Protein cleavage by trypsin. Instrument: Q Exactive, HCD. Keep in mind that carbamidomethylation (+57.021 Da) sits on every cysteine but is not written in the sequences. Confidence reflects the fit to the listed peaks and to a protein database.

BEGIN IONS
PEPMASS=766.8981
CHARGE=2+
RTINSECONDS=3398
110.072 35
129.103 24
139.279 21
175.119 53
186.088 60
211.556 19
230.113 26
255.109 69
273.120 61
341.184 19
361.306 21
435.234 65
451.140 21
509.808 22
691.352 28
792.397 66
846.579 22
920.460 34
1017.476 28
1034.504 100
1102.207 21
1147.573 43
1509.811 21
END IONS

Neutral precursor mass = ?
1531.782 Da, obtained as 2 × (m/z − 1.00728).

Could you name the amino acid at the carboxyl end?
R, arginine.

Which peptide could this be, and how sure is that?
- ANSLLNQTQQPYR [99%]

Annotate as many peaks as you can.
ion	m/z
y1	175.12
b2	186.09
QT internal	230.11
b3-H2O	255.11
b3	273.12
y3	435.23
y5	691.35
y6	792.40
y7	920.46
y8-NH3	1017.48
y8	1034.50

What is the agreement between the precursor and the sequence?
Theoretical m/z 766.8944; mass error +4.8 ppm.